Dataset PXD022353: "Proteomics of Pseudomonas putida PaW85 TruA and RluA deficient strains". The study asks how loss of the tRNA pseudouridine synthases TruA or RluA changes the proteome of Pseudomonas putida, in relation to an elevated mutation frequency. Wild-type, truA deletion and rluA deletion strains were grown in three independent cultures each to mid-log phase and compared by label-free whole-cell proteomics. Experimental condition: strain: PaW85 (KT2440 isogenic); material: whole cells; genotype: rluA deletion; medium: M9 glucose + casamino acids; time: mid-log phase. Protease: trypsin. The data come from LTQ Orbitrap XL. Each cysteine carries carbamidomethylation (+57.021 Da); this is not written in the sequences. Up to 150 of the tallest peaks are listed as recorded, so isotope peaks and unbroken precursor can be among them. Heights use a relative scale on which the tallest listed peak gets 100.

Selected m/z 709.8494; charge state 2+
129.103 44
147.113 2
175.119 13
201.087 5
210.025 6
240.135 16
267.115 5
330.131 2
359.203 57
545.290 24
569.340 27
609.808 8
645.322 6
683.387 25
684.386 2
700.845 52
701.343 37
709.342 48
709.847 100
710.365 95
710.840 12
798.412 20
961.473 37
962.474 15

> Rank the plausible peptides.
EAEKYDNPIPSR [0.99]

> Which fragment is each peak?
y1 = 175.12; y3 = 359.20; y5 = 569.34; y6 = 683.39; y7 = 798.41; y8 = 961.47; y9^2 = 545.29; y10^2 = 609.81; y11^2 = 645.32; b2 = 201.09; b3 = 330.13; p-H2O^2 = 700.85; p^2 = 709.85; y6 M+1 = 684.39; p-H2O^2 M+1 = 701.34; y8 M+1 = 962.47

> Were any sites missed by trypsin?
1 missed: after K4.

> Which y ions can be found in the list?
y1, y3, y5, y6, y7, y8, y9, y10 and y11.